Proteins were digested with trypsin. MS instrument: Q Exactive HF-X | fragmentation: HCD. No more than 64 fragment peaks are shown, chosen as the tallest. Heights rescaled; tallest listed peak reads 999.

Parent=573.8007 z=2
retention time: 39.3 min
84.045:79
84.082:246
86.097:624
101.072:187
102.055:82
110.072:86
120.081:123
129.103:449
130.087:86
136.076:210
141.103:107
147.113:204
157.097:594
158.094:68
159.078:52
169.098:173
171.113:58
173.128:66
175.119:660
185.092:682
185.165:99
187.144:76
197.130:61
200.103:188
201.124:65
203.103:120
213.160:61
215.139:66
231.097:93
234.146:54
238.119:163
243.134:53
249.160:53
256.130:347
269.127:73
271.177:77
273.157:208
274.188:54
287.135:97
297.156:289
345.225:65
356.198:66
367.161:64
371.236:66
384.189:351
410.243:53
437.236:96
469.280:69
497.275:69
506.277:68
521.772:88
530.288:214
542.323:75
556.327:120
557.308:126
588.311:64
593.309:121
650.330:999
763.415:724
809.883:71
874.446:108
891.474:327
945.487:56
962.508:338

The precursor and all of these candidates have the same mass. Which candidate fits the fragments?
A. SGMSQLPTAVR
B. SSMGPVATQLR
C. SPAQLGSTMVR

The answer is C. Ion matches (b and y): 4 for A, 2 for B and 14 for C.

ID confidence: 0.99
Peak identities:
* 84.05 = Q-NH3 immonium
* 86.10 = L/I immonium
* 101.07 = Q immonium
* 141.10 = int PA-CO
* 157.10 = a2+
* 158.09 = y1-NH3+
* 169.10 = int PA
* 171.11 = int LG
* 175.12 = y1+
* 185.09 = b2+
* 200.10 = int AQ
* 238.12 = b3-H2O+
* 256.13 = b3+
* 274.19 = y2+
* 297.16 = y5++
* 367.16 = b4-NH3+
* 384.19 = b4+
* 410.24 = int PAQL
* 437.24 = y8-H2O++
* 469.28 = a5+
* 497.28 = b5+
* 506.28 = y4+
* 521.77 = y10-NH3++
* 530.29 = y10++
* 593.31 = y5+
* 650.33 = y6+
* 763.42 = y7+
* 874.45 = y8-NH3+
* 891.47 = y8+
* 945.49 = y9-NH3+
* 962.51 = y9+